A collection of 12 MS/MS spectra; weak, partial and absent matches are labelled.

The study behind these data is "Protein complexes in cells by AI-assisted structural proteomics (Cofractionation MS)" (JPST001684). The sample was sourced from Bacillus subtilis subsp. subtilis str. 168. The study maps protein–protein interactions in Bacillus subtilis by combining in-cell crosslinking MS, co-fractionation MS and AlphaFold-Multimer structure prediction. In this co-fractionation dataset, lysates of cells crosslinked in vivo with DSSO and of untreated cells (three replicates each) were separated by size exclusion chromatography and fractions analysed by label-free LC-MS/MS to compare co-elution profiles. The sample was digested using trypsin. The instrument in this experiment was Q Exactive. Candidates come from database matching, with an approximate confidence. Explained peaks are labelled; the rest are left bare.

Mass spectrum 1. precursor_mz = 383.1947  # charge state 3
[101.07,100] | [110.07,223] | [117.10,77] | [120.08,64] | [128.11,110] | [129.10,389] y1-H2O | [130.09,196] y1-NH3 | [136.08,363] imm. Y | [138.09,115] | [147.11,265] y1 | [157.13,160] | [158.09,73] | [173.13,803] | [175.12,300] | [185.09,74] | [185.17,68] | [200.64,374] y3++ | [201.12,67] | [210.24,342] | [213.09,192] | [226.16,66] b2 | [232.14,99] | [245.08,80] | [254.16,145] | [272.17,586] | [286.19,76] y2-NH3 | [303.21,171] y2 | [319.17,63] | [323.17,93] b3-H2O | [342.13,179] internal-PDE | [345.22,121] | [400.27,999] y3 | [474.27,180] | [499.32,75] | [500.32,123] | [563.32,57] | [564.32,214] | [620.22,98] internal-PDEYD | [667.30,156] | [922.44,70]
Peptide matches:
1. KPDEYDPRK (confidence 90%)
PTMs: none
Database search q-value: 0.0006
Protein match: Probable fructose-bisphosphate aldolase (fbaA, P13243)
Specificity: one end was not made by the enzyme
Order not fixed by the main ion series: K1-P2, D3-D6

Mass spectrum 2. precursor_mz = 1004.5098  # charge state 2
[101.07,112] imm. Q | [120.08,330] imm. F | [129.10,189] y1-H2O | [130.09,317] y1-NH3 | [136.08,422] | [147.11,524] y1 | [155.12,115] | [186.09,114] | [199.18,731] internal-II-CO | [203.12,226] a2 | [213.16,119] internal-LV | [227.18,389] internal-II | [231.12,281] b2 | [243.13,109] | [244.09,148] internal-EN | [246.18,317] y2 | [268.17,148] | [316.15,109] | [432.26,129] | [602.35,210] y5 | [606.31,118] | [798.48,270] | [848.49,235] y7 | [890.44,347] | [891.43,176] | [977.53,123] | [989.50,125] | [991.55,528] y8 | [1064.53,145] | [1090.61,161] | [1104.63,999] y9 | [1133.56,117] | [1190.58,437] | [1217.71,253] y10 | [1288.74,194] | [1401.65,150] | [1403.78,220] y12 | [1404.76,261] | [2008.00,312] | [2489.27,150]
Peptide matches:
1. VMENMDAIIE[Methyl]FVDQLVK (confidence 90%)
PTMs: methylation on E10
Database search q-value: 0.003
Protein match: Cysteine--tRNA ligase (cysS, Q06752)
Order not fixed by the main ion series: V1-M2, E3-M5, D6-A7, F11-V12, D13-L15

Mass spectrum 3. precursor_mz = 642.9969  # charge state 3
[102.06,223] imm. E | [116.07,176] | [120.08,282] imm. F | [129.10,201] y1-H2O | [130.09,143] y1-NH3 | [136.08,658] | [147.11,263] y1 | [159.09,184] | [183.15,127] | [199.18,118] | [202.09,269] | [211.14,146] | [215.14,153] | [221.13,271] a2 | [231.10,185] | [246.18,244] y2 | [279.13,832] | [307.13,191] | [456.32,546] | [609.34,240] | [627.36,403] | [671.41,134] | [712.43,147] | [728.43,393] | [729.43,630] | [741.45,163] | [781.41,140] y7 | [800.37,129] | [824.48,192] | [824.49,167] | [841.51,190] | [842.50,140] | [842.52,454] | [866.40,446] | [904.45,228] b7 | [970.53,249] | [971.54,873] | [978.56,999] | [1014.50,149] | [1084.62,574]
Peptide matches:
1. TFLRE[Methyl]ENLETAFSEVK (confidence 15%)
2. TFLREE[Methyl]NLETAFSEVK (confidence 15%)
3. TFLR[Methyl]EENLETAFSEVK (confidence 10%)
The peaks do not settle the modification site.

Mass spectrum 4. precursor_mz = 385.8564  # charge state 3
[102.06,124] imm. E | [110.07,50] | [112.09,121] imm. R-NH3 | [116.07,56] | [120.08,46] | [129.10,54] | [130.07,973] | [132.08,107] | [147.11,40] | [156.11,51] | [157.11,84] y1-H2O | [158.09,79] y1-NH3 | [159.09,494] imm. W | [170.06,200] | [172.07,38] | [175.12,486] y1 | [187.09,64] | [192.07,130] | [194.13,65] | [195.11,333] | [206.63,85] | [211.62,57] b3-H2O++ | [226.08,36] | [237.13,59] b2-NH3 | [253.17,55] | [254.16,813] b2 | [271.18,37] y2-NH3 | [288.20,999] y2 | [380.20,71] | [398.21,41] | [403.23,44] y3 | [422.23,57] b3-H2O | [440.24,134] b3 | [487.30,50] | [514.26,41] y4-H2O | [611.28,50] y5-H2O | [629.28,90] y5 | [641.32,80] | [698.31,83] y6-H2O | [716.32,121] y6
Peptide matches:
1. RPWSN[Ammonia-loss]EDLR (confidence 75%)

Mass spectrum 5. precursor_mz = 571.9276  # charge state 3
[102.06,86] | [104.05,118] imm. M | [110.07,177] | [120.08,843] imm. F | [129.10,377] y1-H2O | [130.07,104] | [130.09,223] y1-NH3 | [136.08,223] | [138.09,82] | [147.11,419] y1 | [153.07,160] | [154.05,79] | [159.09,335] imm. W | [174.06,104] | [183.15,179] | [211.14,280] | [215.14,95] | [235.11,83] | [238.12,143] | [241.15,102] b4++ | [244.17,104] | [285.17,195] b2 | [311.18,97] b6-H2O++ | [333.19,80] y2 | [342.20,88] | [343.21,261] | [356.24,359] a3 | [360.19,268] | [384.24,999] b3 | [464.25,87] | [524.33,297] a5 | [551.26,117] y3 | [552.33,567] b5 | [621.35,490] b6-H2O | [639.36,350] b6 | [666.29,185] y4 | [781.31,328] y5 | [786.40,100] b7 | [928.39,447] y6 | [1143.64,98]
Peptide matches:
1. RQVPASM[Oxidation]FDDW[Dioxidation]WK (confidence 85%)
PTMs: oxidation on M7 and dioxidation on W11
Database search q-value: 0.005
Protein match: NH(3)-dependent NAD(+) synthetase (nadE, P08164)
Order not fixed by the main ion series: R1-Q2

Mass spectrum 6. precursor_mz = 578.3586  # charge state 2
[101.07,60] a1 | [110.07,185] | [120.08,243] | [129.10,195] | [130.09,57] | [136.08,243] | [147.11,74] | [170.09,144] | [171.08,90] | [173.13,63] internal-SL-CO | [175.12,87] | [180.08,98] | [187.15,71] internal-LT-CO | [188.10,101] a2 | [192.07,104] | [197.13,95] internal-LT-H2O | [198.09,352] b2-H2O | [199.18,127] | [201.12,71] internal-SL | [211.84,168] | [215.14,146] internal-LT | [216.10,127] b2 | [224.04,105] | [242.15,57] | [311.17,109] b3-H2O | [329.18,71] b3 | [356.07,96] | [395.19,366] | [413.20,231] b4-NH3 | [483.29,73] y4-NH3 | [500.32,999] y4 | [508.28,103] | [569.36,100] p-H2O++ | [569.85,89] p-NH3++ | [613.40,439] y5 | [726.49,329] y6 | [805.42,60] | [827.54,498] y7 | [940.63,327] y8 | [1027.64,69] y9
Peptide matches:
1. QSLTLIPTLR[Methyl] (confidence 35%)

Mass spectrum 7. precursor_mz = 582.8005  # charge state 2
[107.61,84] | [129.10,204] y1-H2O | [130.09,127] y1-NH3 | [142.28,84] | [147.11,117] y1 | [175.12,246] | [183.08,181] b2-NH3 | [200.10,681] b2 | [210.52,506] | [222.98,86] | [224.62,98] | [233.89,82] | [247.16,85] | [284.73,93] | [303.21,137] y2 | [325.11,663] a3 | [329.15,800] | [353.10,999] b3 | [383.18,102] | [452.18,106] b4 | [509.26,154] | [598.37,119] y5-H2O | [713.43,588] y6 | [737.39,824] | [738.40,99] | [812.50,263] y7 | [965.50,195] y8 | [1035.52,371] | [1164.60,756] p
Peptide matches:
1. AQEVPEAIRK + an aluminium ion in place of three protons (+23.958 Da) (site open) (confidence 90%)
Protein match: Small ribosomal subunit protein uS5 (rpsE, P21467)

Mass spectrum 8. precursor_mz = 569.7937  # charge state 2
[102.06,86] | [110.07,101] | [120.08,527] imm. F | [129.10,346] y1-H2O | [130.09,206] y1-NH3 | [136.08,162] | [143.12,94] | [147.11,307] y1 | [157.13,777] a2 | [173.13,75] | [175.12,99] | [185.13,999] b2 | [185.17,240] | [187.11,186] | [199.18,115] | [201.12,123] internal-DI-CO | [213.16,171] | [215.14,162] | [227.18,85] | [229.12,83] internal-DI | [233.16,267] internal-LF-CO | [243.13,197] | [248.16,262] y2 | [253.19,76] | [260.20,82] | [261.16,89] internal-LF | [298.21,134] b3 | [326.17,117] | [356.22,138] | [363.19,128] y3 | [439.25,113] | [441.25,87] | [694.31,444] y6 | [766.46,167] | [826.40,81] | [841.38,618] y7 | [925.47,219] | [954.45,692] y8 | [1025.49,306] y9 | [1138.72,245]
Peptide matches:
1. IALFCDIDTK (confidence 90%)
Protein match: CTP synthase (pyrG, P13242)

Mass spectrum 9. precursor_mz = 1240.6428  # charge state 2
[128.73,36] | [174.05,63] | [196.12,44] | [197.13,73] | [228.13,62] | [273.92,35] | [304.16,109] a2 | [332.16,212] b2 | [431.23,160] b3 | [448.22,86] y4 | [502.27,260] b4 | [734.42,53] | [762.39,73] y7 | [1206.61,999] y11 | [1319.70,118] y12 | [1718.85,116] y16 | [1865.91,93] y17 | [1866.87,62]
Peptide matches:
1. W[Dioxidation]IVALFGQDVIPFSITNVESGR (confidence 40%)

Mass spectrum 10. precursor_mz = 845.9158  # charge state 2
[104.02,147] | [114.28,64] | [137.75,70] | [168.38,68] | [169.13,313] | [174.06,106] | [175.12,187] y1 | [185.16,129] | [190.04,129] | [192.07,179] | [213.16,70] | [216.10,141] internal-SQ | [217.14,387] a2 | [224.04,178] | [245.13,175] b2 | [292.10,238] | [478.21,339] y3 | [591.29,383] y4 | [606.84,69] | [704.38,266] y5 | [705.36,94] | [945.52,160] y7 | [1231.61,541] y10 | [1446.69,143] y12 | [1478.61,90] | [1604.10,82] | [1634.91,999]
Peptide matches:
1. IMSQGNDQIILC[+71.0371]ER (confidence 90%)
Protein match: Protein AroA(G) (aroA, P39912)

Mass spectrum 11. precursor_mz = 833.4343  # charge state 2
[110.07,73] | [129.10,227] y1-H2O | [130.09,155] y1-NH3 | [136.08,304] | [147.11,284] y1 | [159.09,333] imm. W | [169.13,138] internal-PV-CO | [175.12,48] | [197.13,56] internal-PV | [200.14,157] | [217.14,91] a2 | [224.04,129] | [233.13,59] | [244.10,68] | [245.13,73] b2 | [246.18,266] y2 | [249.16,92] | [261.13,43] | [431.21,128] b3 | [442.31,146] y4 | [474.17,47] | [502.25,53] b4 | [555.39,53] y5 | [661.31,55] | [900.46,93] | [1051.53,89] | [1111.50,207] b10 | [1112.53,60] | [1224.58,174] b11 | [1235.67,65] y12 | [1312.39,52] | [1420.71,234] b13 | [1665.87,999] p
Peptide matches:
1. LMWALGQSSDLPVVK + a sodium ion in place of a proton (+21.982 Da) (site open) (confidence 90%)
Protein match: L-asparaginase 1 (ansA, P26900)

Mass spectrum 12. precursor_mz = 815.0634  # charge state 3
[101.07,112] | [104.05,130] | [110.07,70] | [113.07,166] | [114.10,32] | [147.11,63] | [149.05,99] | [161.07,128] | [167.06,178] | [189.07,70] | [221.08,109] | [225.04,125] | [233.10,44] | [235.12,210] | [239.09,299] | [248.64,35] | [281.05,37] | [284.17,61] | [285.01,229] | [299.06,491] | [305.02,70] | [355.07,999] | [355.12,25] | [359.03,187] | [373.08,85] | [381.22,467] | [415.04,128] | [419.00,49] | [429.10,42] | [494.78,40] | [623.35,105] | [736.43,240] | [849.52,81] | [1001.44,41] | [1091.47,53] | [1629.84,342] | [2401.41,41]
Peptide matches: unidentified